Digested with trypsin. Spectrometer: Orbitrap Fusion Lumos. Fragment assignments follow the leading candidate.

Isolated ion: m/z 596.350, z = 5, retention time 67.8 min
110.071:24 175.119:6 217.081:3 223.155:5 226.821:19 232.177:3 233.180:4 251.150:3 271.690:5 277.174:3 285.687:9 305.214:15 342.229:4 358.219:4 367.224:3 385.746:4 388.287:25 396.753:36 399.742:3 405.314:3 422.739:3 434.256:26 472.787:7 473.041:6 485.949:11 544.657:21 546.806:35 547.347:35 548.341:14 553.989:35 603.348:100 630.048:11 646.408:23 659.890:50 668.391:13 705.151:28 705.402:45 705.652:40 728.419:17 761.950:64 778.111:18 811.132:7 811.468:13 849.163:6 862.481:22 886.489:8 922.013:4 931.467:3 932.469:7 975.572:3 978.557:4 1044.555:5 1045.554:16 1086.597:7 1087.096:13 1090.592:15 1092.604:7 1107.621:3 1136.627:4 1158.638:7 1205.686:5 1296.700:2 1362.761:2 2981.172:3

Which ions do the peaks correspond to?
y1 at 175.119; y3 3+ at 226.821; y4 2+ at 396.753; y7 at 1092.604; y7 2+ at 546.806; y8 at 1205.686; y8 2+ at 603.348; y9 2+ at 659.890; y10 2+ at 728.419; y10 3+ at 485.949; y11 3+ at 630.048; y12 3+ at 668.391; y15 3+ at 778.111; y16 3+ at 811.132; b1 at 434.256; b3 at 646.408; b5 at 862.481; b6 at 975.572; b7 at 1090.592; b8 2+ at 761.950; b9 3+ at 553.989; internal SE at 217.081; internal HI-CO at 223.155; internal HI at 251.150; imm(H) at 110.071; whole tag at 305.214; y16 3+ M+1 at 811.468

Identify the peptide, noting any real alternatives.
(tmtpro)-EIVSELDK(tmtpro)HIIGQDNAK(tmtpro)R [99%]

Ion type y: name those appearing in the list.
y1, y3, y4, y7, y8, y9, y10, y11, y12, y15 and y16.

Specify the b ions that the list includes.
b1, b3, b5, b6, b7, b8 and b9.

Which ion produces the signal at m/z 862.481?
The identity of the m/z 862.481 peak is b5: the first 5 residues (EIVSE), charge 1+.